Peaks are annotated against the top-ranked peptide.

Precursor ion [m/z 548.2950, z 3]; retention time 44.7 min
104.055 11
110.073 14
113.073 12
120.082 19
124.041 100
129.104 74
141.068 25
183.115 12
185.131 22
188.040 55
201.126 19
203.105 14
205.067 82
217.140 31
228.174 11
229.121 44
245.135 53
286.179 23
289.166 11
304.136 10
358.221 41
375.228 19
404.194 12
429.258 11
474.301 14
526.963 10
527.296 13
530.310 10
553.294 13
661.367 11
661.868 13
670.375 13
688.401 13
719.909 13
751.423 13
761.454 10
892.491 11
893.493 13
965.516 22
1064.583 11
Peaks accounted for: 104.06 imm. M | 110.07 imm. H | 141.07 b2-CH4SO | 205.07 b2 | 229.12 y2-H2O | 304.14 b3 | 375.23 y3 | 474.30 y4 | 526.96 parent-CH4SO+++ | 527.30 parent-CH4SO+++ isotope | 661.37 y12-H2O++ | 661.87 y12-NH3++ | 670.38 y12++ | 688.40 y6 | 719.91 y13++
Leading candidate: GM[Oxidation]VNTVSHLVDVKEV
Certainty: highly likely
Close rivals: none
Calculated mass: 1641.8396 Da | Measured neutral mass: 1641.863 Da

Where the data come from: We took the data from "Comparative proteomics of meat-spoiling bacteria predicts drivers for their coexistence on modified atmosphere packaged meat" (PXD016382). The sample: material: bacterial cells; medium: meat simulation medium; time: exponential growth phase. The sample was digested using trypsin. MS/MS on Q Exactive HF-X, fragmentation by HCD.